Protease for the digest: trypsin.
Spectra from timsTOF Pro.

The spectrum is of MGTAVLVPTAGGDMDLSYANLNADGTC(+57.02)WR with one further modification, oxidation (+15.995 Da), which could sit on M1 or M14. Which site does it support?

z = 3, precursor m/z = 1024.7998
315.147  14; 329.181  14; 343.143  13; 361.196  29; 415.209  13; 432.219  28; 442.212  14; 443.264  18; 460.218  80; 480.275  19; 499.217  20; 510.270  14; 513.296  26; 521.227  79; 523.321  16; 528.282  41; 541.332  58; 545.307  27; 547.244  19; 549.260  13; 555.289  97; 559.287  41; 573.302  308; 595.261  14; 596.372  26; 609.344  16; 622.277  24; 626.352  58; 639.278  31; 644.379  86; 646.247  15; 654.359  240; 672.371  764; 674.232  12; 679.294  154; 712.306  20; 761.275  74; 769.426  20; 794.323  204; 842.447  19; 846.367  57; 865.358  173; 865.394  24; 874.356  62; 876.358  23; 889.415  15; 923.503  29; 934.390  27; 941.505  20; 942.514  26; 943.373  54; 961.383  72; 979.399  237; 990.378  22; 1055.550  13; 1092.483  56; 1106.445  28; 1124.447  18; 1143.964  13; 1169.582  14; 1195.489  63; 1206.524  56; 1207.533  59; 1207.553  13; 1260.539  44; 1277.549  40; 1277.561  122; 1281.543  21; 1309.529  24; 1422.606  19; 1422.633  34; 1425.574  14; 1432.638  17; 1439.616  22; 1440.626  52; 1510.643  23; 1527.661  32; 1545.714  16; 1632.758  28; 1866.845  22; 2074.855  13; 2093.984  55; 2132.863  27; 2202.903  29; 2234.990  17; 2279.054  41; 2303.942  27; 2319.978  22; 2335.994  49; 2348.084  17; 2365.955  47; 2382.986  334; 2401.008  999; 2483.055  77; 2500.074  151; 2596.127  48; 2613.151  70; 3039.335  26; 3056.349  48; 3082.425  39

The site is M14: MGTAVLVPTAGGDM(+15.99)DLSYANLNADGTC(+57.02)WR. Fits M14, not M1: b6 at 573.302, b7 at 672.371 and y22 at 2401.008.

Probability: 99%
Fragment assignments: 2401.008 -> y22, 672.371 -> b7, 2382.986 -> y22-H2O, 573.302 -> b6, 654.359 -> b7-H2O, 979.399 -> y8, 794.323 -> y6, 865.358 -> y7, 679.294 -> y5, 2500.074 -> y23, 1277.561 -> y11, 555.289 -> b6-H2O, 644.379 -> a7, 460.218 -> b5, 521.227 -> y3, 2483.055 -> y23-NH3, 961.383 -> y8-H2O, 2613.151 -> y24, 1207.533 -> y10 isotope, 1092.483 -> y9, 1206.524 -> y10, 2093.984 -> b21, 1440.626 -> y12, 2596.127 -> y24-NH3, 1260.539 -> y11-NH3, 2279.054 -> b23, 1527.661 -> y13, 639.278 -> y11++, 361.196 -> y2, 2202.903 -> y20, 923.503 -> b10-H2O, 1632.758 -> b17, 545.307 -> a6, 2303.942 -> y21, 622.277 -> y4, 1510.643 -> y13-NH3, 1866.845 -> b19, 712.306 -> y12-NH3++, 769.426 -> b8, 941.505 -> b10, 1422.606 -> y12-H2O, 1432.638 -> b15, 1545.714 -> b16, 329.181 -> int. GTAV, 442.212 -> b5-H2O, 1055.550 -> b12, 2074.855 -> y18, 1143.964 -> y21-NH3++, 343.143 -> b4-H2O